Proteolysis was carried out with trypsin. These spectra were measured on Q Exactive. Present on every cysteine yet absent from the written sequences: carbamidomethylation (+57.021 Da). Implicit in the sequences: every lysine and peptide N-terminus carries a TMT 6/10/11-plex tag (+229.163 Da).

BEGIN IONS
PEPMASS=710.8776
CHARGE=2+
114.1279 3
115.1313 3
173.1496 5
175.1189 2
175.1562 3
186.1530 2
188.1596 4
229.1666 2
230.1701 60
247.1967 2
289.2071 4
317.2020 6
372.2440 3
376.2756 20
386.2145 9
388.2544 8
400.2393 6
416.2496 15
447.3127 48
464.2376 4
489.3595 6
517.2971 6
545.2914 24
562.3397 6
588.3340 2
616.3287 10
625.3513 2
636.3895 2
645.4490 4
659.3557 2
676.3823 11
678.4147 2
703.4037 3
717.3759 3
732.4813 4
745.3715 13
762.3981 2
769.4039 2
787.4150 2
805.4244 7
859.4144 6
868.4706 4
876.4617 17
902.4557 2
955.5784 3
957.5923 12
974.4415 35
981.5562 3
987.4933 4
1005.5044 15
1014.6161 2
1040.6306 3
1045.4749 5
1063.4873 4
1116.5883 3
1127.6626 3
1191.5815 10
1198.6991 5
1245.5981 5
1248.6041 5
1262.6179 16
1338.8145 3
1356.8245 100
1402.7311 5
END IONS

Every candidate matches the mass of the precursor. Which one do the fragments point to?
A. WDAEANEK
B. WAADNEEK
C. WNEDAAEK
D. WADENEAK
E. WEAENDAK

Result: E, WEAENDAK. Matched b and y ions per candidate: 4 for A, 4 for B, 4 for C, 6 for D and 14 for E.

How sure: almost certain, 99%
Explained peaks: y1 +K at 376.2756; y2 +A at 447.3127; y3 +D at 562.3397; y4 +N at 676.3823; y5 +E at 805.4244; y6 +A at 876.4617; y7 +E at 1005.5044; b1 +W at 416.2496; b2 +E at 545.2914; b3 +A at 616.3287; b4 +E at 745.3715; b5 +N at 859.4144; b6 +D at 974.4415; b7 +A at 1045.4749; y4-NH3 at 659.3557; y5-H2O at 787.4150; y7-H2O at 987.4933; a1 at 388.2544; a2 at 517.2971; a3 at 588.3340; a4 at 717.3759; tag ion at 230.1701